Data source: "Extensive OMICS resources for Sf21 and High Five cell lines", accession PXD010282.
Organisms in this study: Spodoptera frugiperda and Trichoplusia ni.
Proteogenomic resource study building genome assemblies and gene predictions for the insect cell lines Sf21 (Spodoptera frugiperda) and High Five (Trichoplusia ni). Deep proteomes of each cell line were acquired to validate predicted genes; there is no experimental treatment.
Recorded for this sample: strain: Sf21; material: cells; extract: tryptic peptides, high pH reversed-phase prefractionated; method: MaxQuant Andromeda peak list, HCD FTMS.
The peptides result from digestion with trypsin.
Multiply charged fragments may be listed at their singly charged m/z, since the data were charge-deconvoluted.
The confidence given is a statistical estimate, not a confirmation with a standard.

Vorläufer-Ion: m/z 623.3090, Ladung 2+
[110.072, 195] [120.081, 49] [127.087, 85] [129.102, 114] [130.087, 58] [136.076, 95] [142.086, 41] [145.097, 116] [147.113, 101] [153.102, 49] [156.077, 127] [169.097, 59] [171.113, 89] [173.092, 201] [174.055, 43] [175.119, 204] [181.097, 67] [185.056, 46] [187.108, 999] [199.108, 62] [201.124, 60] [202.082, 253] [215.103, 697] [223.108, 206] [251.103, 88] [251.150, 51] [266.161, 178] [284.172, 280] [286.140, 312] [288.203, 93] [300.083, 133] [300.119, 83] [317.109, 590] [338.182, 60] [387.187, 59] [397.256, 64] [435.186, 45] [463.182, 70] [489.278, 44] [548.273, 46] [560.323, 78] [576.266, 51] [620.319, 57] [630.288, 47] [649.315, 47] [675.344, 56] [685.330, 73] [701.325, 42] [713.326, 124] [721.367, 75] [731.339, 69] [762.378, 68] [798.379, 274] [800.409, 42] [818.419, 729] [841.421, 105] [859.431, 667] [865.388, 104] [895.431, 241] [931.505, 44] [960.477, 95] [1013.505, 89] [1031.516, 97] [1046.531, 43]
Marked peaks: 147.113 (y1) | 284.172 (y2) | 397.256 (y3) | 560.323 (y4) | 675.344 (y5) | 762.378 (y6) | 859.431 (y7) | 960.477 (y8) | 1031.516 (y9) | 215.103 (b2) | 286.140 (b3) | 387.187 (b4) | 129.102 (y1-H2O) | 130.087 (y1-NH3) | 266.161 (y2-H2O) | 841.421 (y7-H2O) | 1013.505 (y9-H2O) | 187.108 (a2) | 145.097 (AT-CO internal) | 171.113 (VA internal) | 173.092 (AT internal) | 181.097 (TP-H2O internal) | 199.108 (TP internal) | 251.150 (LH internal) | 300.119 (PSD internal) | 463.182 (PSDY internal) | 576.266 (PSDYL internal) | 713.326 (PSDYLH internal) | 110.072 (Imm-H) | 136.076 (Imm-Y)
Putative peptide: DVATPSDYLHK
Confidence in the match: high, 99%
Elemental formula: C55H84N14O19; Precursor error: -0.2 ppm; Bond coverage: 9 of 10; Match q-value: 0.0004